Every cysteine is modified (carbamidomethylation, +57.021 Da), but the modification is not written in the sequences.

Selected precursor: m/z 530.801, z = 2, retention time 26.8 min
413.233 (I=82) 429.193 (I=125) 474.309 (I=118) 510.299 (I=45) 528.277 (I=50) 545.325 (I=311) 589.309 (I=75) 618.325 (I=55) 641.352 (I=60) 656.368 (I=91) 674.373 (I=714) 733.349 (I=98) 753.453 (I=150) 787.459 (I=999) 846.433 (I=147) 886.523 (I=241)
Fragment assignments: 545.325: y_5; 674.373: y_6 +E; 787.459: y_7 +L; 886.523: y_8 +V; 656.368: y_6-H2O
Putative peptide: SSVLEAVEVK
Confidence in the match: 90%
PTMs: none | Molecular formula: C46H81N11O17 | Calculated monoisotopic mass: 1059.5812 Da | Explained intensity: 70%

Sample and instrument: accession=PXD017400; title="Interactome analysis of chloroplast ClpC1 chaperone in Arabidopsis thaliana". The sample was obtained from Arabidopsis thaliana. Experimental condition: material: rosette leaf, StrepTactin affinity eluate. enzyme=trypsin. Instrument | Q Exactive.